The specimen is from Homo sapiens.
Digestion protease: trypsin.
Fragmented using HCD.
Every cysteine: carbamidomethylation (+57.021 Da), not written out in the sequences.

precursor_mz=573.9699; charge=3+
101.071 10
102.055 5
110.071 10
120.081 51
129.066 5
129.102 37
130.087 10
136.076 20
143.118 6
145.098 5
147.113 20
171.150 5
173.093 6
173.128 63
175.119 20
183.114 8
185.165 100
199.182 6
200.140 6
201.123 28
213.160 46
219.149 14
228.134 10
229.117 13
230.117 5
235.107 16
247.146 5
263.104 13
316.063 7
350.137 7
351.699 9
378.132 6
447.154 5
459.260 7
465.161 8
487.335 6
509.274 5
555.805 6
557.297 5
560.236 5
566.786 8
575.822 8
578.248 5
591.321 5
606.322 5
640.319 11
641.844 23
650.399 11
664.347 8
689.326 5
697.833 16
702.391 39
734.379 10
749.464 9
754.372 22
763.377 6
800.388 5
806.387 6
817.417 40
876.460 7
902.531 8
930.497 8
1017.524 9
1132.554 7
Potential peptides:
#1 IVIDFDSIN[Deamidated]SRPSQK (near certain)
Mods: deamidation on N9
Molecular formula: C75H122N20O26
Precursor mass error: +2.3 ppm
Matched intensity: 70%
Bond coverage: 10 of 14
Protein match: Deoxycytidylate deaminase (DCTD, P32321)
Residues: 162-176
Annotation:
101.071 10 immonium Q
102.055 5 unassigned
110.071 10 unassigned
120.081 51 immonium F
129.066 5 unassigned
129.102 37 y1-H2O
130.087 10 y1-NH3
136.076 20 unassigned
143.118 6 unassigned
145.098 5 unassigned
147.113 20 y1
171.150 5 unassigned
173.093 6 y3-NH3 2+
173.128 63 int SI-CO
175.119 20 unassigned
183.114 8 int SI-H2O
185.165 100 a2
199.182 6 unassigned
200.140 6 unassigned
201.123 28 int SI
213.160 46 b2
219.149 14 unassigned
228.134 10 unassigned
229.117 13 int ID
230.117 5 unassigned
235.107 16 int DF-CO
247.146 5 unassigned
263.104 13 int DF
316.063 7 unassigned
350.137 7 int FDS
351.699 9 y6 2+
378.132 6 int DFD
447.154 5 unassigned
459.260 7 y4
465.161 8 int DFDS
487.335 6 unassigned
509.274 5 y9 2+
555.805 6 unassigned
557.297 5 unassigned
560.236 5 unassigned
566.786 8 y10 2+
575.822 8 unassigned
578.248 5 unassigned
591.321 5 unassigned
606.322 5 unassigned
640.319 11 y11 2+
641.844 23 unassigned
650.399 11 unassigned
664.347 8 unassigned
689.326 5 y12-NH3 2+
697.833 16 y12 2+
702.391 39 y6
734.379 10 unassigned
749.464 9 unassigned
754.372 22 y13 2+
763.377 6 unassigned
800.388 5 y7-NH3
806.387 6 unassigned
817.417 40 y7
876.460 7 unassigned
902.531 8 unassigned
930.497 8 y8
1017.524 9 y9
1132.554 7 y10